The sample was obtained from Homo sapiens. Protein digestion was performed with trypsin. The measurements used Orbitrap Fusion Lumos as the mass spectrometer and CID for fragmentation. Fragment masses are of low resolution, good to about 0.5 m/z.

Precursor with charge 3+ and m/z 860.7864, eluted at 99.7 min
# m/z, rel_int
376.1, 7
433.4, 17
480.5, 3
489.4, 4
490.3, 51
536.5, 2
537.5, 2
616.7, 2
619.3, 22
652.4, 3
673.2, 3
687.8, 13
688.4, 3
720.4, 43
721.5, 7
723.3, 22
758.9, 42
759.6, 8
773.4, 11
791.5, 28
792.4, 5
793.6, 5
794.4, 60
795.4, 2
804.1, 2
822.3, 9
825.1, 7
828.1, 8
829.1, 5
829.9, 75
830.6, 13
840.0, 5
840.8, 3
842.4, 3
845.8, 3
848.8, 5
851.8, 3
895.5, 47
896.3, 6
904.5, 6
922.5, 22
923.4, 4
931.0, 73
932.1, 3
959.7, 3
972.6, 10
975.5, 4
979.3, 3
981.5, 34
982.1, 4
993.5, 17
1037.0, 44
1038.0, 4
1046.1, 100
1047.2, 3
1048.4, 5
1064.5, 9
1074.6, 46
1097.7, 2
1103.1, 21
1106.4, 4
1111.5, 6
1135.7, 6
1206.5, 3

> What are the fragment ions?
433.4 = y2 +GK[TMT6plex], 490.3 = y3 +G, 619.3 = y4 +E, 720.4 = y5 +T, 791.5 = y6 +A, 922.5 = y7 +M, 993.5 = y8 +A, 1064.5 = y9 +A, 1135.7 = y10 +A, 804.1 = y15^2, 652.4 = b7^2, 687.8 = b8^2 +A, 723.3 = b9^2 +A, 758.9 = b10^2 +A, 794.4 = b11^2 +A, 829.9 = b12^2 +A, 895.5 = b13^2 +M, 931.0 = b14^2 +A, 981.5 = b15^2 +T, 1046.1 = b16^2 +E, 1074.6 = b17^2 +G, 1103.1 = b18^2 +G, 773.4 = y6-H2O, 904.5 = y7-H2O, 975.5 = y8-H2O, 972.6 = b15-H2O^2, 1037.0 = b16-H2O^2, 721.5 = y5 13C, 792.4 = y6 13C, 923.4 = y7 13C

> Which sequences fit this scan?
* [TMT6plex]-K[TMT6plex]EEEEEAAAAAAMATEGGK[TMT6plex]: 99%

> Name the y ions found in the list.
y2, y3, y4, y5, y6, y7, y8, y9, y10 and y15.

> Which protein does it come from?
Transcription factor Sp4 (SP4, Q02446), residues 6 to 24.

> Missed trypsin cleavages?
1 missed, following K1.

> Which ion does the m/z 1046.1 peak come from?
Ion: b16^2. m/z: 1046.1. Corresponds to the first 16 residues (KEEEEEAAAAAAMATE), charge 2+.